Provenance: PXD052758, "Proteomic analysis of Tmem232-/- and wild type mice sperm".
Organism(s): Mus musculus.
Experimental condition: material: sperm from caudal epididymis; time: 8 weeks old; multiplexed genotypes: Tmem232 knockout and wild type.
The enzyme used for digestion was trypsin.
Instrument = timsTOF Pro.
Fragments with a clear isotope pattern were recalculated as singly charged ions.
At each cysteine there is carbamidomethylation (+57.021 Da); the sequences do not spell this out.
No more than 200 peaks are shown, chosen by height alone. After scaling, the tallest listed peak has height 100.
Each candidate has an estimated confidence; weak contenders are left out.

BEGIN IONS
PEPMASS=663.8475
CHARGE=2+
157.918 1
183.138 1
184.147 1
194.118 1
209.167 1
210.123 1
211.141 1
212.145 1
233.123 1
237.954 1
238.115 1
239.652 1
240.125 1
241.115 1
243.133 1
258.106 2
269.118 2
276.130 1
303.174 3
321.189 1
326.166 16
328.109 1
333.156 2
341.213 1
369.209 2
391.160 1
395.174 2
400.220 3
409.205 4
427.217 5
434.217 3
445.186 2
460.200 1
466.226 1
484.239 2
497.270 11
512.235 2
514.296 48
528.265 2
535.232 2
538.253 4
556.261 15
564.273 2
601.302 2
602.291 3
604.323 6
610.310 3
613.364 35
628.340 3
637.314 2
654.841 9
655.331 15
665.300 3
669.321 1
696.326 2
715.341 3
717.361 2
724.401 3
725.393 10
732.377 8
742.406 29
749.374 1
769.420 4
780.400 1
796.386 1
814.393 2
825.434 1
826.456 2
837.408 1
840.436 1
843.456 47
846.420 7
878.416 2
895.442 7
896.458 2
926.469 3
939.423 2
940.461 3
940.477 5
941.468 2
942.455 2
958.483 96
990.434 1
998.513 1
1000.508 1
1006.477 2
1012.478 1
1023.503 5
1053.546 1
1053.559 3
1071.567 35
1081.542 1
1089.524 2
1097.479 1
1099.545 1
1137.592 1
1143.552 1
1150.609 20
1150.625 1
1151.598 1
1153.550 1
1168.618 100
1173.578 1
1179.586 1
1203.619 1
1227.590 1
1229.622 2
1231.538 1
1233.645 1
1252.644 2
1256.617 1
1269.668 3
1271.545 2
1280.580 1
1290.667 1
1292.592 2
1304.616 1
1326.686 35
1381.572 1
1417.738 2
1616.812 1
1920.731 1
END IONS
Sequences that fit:
  GTPLDTEVPLER, confident
Elemental formula: C57H95N15O21; Mass error: -1.7 ppm; Bond coverage: 8 of 11
Fragment annotation:
  514.30 y4
  613.36 y5
  742.41 y6
  843.46 y7
  958.48 y8
  1071.57 y9
  1168.62 y10
  1269.67 y11
  369.21 b4
  484.24 b5
  400.22 y3-NH3
  497.27 y4-NH3
  724.40 y6-H2O
  940.48 y8-H2O
  1053.56 y9-H2O
  1150.61 y10-H2O
  1151.60 y10-NH3
  1252.64 y11-NH3
  238.12 b3-H2O
  466.23 b5-H2O
  696.33 b7-H2O
  654.84 precursor-H2O++
  655.33 precursor-NH3++
  1326.69 precursor
  243.13 int(LE)
  427.22 int(TPLD)
  556.26 int(PLDTE)